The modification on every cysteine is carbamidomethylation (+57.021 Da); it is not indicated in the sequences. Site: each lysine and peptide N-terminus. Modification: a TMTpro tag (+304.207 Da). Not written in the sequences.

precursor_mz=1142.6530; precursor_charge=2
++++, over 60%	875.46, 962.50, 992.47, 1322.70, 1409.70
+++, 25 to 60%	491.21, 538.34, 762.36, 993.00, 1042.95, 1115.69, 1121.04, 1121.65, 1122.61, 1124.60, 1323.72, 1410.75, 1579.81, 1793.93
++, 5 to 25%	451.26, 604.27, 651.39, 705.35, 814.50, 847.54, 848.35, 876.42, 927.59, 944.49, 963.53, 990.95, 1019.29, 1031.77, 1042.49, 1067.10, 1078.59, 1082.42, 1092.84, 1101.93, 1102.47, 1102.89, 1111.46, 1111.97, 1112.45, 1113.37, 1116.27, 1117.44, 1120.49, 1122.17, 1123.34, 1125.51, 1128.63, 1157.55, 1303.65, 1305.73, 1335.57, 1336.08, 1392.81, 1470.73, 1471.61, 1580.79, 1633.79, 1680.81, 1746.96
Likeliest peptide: ADLTGISPSPNLYLSK [high, 99%]
Monoisotopic mass: 2283.2971 Da
Bond coverage: 11 of 15
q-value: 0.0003
Protein match: Serpin B12 (SERPINB12, Q96P63)
Species: Homo sapiens
Fragment matches:
mz,ion
451.26,y1
491.21,b2
538.34,y2
604.27,b3
651.39,y3
705.35,b4
762.36,b5
814.50,y4
847.54,a6
875.46,b6
876.42,b6 iso1
927.59,y5
944.49,b7-H2O
962.50,b7
963.53,b7 iso1
1128.63,b9-H2O
1322.70,y9
1323.72,y9 iso1
1409.70,y10
1410.75,y10 iso1
1470.73,b12
1471.61,b12 iso1
1579.81,y12
1580.79,y12 iso1
1633.79,b13
1680.81,y13
1746.96,b14
1793.93,y14

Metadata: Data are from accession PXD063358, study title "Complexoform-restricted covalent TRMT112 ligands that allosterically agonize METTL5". The sample originates from Homo sapiens. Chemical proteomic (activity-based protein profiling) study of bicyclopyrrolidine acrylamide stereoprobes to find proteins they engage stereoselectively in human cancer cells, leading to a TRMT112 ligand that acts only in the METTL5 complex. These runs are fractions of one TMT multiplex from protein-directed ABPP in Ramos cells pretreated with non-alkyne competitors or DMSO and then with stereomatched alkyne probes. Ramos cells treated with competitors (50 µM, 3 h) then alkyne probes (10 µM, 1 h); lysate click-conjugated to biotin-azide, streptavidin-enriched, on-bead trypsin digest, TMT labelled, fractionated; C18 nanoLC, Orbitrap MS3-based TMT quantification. Conditions of this sample: strain: Ramos; material: cells; extract: streptavidin enrichment of probe-labelled proteins (protein-directed ABPP); method: TMT multiplex, MS3, Orbitrap; multiplexed conditions: DMSO or competitors FWG-1A, FWG-1B, FWG-2A, FWG-2B (50 µM, 3 h) followed by alkyne probes FWG-3A, FWG-3B, FWG-4A, FWG-4B (10 µM, 1 h); fraction: 09. The digestion used trypsin. Fragmentation method: CID. Expect fragment mass errors of up to 0.5 m/z.